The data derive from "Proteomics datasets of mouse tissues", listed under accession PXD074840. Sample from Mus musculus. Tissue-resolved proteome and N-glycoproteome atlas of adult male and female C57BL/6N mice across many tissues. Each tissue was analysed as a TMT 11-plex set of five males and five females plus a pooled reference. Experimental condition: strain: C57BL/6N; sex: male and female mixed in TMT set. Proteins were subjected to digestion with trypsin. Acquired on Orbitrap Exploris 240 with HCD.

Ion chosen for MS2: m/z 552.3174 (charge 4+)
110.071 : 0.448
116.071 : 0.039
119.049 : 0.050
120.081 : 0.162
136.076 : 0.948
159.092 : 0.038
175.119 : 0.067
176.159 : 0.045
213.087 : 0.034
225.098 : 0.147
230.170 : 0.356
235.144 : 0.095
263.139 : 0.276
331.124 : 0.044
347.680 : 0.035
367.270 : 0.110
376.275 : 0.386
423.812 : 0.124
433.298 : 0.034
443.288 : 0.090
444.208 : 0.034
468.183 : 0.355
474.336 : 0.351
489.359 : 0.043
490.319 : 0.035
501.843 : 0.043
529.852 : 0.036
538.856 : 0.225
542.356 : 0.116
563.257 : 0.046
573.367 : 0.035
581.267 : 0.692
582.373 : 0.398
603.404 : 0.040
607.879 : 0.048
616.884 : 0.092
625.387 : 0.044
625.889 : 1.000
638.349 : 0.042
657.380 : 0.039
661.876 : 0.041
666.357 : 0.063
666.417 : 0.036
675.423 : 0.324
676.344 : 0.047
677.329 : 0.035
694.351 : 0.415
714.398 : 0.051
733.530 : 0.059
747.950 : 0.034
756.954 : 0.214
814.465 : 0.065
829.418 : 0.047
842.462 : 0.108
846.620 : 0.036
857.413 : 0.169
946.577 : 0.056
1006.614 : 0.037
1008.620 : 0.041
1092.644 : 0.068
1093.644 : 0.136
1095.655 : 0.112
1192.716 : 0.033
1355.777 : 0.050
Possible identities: {"HSENILYVSSETIK[TMT6plex]K[TMT6plex]": "99%"}
Formula: C93[13C]8H166N22[15N]2O30
Theoretical neutral mass: 2205.2411 Da
Precursor error: -0.3 ppm
Matched intensity: 81%
Backbone bonds with an ion: 12 of 14
Neutral mass: 2205.240 Da
Residues the ladder does not order: H1-S2, E3-N4
Marked peaks: y(1) 376.28; y(2) 733.53; y(2)++ 367.27; y(3) 846.62; y(3)++ 423.81; y(4)++ 474.34; y(5)++ 538.86; y(6)++ 582.37; y(7)++ 625.89; y(8)++ 675.42; y(9)++ 756.95; b(2) 225.10; b(4) 468.18; b(5) 581.27; b(6) 694.35; b(6)++ 347.68; b(7) 857.41; y(5)-H2O++ 529.85; y(6)-H2O++ 573.37; y(7)-H2O++ 616.88; y(8)-H2O++ 666.42; y(9)-H2O++ 747.95; b(5)-H2O 563.26; b(6)-H2O 676.34; b(6)-NH3 677.33; a(6) 666.36; a(7) 829.42; internal YV-CO 235.14; internal YV 263.14; internal SEN 331.12; internal SENI 444.21; imm(H) 110.07; imm(Y) 136.08; tag ion 230.17